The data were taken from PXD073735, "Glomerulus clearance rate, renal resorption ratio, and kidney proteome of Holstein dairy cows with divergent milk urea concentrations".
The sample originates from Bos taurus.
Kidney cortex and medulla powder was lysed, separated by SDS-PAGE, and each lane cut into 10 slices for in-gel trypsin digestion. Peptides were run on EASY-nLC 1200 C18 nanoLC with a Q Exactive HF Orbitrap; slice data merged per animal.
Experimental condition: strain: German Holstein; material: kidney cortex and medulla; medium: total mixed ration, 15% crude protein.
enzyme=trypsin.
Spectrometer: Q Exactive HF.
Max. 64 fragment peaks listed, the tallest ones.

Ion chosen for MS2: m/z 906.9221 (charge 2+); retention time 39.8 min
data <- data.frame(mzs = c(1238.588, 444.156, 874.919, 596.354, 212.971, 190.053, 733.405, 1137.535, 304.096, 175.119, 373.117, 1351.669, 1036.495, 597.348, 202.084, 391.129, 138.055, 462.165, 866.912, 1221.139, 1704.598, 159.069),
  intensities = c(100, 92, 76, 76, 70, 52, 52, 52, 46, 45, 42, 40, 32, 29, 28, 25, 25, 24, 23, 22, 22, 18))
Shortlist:
- (ac)-M(ox)NSAITTC(pam)EHPNPLR | confident
Modifications: acetylation on the N-terminus, oxidation on M1 and propionamide on C8 | Chemical formula: C74H121N23O26S2 | Calculated monoisotopic mass: 1811.8295 Da | Matched intensity: 79% | Precursor neutral mass: 1811.830 Da | Order taken from the database: C8-E9, P11-L14
Peak identities: 175.12 y_1, 596.35 y_5, 733.41 y_6, 1036.50 y_8, 1137.54 y_9, 1238.59 y_10, 1351.67 y_11, 190.05 b_1, 304.10 b_2, 391.13 b_3, 462.17 b_4, 373.12 b_3-18, 444.16 b_4-18, 874.92 p-64(2+), 202.08 NS internal